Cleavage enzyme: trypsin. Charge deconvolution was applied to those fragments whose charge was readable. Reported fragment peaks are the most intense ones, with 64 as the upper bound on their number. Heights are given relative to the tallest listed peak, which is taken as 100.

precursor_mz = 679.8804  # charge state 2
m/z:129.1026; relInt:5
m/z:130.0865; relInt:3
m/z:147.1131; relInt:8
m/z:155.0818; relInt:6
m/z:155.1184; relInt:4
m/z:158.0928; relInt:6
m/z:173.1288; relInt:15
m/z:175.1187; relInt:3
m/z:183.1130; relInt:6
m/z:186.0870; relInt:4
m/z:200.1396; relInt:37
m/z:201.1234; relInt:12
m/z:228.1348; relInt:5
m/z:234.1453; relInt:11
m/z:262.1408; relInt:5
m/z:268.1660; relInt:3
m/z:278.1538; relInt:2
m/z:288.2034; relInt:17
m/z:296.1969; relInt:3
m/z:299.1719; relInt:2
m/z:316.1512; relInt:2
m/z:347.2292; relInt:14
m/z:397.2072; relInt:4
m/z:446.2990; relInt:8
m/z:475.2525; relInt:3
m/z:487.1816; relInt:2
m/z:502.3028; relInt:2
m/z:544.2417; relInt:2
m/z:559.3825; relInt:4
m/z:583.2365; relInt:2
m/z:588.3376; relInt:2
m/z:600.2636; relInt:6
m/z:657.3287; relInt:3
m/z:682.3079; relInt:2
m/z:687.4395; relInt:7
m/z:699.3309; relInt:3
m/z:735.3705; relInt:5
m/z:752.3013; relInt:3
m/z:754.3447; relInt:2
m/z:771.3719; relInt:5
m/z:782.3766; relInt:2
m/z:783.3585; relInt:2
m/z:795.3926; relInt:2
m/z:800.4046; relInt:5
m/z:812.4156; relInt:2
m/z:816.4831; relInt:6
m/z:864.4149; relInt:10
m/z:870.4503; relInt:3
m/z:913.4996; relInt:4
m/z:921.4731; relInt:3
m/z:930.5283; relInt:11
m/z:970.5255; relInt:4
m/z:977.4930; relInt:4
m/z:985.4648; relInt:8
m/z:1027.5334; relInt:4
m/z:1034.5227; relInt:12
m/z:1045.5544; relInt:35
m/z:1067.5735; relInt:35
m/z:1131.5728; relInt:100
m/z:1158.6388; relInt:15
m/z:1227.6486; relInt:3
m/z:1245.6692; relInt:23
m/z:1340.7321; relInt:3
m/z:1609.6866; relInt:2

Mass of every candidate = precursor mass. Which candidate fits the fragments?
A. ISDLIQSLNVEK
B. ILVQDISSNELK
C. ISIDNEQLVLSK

C, i.e. ISIDNEQLVLSK. How many b and y ions match? 6 for A, 3 for B and 12 for C.

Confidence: 99%
Explained peaks: y1-18 129.1026; y1-17 130.0865; y1 147.1131; a2 173.1288; b2-18 183.1130; b2 201.1234; y2 234.1453; b3-18 296.1969; SID internal 316.1512; y3 347.2292; y4 446.2990; DNEQ internal 487.1816; y5 559.3825; y6 687.4395; b7-18 782.3766; b7-17 783.3585; y7 816.4831; y8-17 913.4996; y8 930.5283; y9 1045.5544; y10 1158.6388; y11 1245.6692